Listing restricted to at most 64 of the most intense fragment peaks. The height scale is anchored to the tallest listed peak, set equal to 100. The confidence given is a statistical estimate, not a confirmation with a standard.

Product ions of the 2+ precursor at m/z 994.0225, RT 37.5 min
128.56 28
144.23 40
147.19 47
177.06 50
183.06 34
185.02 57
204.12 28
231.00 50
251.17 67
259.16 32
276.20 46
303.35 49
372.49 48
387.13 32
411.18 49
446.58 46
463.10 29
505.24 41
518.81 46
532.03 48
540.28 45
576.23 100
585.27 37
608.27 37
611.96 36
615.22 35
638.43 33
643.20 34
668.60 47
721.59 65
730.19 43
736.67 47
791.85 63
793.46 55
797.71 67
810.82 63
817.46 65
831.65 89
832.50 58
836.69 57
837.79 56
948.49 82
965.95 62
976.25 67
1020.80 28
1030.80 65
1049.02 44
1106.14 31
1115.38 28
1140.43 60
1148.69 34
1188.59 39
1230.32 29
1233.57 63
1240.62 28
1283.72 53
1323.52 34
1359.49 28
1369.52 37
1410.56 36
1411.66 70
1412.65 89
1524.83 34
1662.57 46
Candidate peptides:
1. VILHLKEDQTEYLEEK 0.99
Modifications: none; Molecular formula: C89H143N21O30; Monoisotopic mass: 1986.0310 Da; Precursor mass error: -0.3 ppm; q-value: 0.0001
What each peak is: y1 +K at 147.19; y2 +E at 276.20; y10 at 1283.72; y11 +K at 1411.66; y12 +L at 1524.83; y13++ +H at 831.65; b4 at 463.10; b5 +L at 576.23; b8 +KED at 948.49; a2 at 185.02

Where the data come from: Organism of origin: Xenopus laevis. Recorded for this sample: material: egg extract; extract: biotinylated H3.3 N-terminal tail peptide pull-down, streptavidin beads. Peptides were produced with trypsin as the protease. The measurements used Orbitrap Fusion as the mass spectrometer and HCD for fragmentation. Low-resolution MS/MS; allow 0.5 m/z on fragment masses.